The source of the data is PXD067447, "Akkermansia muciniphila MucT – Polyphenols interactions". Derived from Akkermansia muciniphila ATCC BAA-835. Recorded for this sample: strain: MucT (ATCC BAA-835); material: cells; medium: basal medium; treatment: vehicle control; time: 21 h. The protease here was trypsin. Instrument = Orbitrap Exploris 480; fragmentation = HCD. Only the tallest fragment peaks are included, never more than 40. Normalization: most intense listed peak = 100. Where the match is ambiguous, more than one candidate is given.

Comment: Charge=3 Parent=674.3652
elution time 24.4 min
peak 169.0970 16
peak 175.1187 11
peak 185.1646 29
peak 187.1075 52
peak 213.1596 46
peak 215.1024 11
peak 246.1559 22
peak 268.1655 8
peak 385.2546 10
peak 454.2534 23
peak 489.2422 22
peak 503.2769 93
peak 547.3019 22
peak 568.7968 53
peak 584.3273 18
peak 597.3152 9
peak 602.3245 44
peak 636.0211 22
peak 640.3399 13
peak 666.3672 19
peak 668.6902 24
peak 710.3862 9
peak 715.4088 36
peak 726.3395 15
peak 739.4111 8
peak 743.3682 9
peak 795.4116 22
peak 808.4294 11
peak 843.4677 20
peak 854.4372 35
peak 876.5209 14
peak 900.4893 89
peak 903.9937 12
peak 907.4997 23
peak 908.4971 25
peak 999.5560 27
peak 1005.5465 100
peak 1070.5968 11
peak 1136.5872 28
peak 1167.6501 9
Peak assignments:
internal PA	169.0970
y1	175.1187
a2	187.1075
b2	215.1024
y2	246.1559
internal PAV	268.1655
y4	489.2422
y11++	584.3273
y5	602.3245
y17+++	636.0211
internal PREEK	640.3399
precursor-NH3+++	668.6902
b13++	710.3862
y6	715.4088
b6	726.3395
y7	843.4677
b7	854.4372
y8	900.4893
y16++	903.9937
y9	999.5560
y10	1070.5968
y11	1167.6501
Candidate: DVPREEKPAVGQLLNEAR
Match probability: 0.99
Lower-ranked matches: none close
Theoretical neutral mass: 2020.0702 Da | Mass error: +1.8 ppm | Bonds covered: 13 of 17 | Organism: Akkermansia muciniphila | Observed mass: 2020.074 Da | Order not shown by the fragments: P3-E6, N15-E16
Likely also present: VIMPLEGSHPLR, 2+, precursor 674.87. Ions: b2 213.1596, y3 385.2546, y6 666.3672, y7 795.4116, y8 908.4971, y9 1005.5465, y10 1136.5872